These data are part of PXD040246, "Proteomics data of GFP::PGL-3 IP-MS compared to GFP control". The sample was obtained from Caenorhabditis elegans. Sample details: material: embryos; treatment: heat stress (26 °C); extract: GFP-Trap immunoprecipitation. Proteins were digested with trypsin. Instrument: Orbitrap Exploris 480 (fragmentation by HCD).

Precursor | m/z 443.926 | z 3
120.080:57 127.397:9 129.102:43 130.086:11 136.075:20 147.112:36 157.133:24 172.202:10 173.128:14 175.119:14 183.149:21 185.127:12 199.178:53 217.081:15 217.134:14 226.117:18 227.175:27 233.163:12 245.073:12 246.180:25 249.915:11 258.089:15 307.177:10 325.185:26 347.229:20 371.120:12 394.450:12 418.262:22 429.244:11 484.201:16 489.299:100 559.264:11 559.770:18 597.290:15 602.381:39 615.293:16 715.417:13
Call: ILDEGSLLAATVK (0.99)
Monoisotopic mass: 1328.7551 Da; Intensity explained: 58%; Cleavages seen: 8 of 12; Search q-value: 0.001; Protein: Vesicle-fusing ATPase (nsf-1, Q94392); Residues: 594-606; Species: Caenorhabditis elegans; Order not shown by the fragments: D3-S6
Fragment annotation: 489.299 y5; 199.178 a2; 129.102 y1-H2O; 602.381 y6; 147.112 y1; 227.175 b2; 246.180 y2; 157.133 int(LA-CO); 418.262 y4; 347.229 y3; 615.293 b6; 217.081 int(DE-CO); 597.290 b6-H2O; 245.073 int(DE); 185.127 int(LA); 130.086 y1-NH3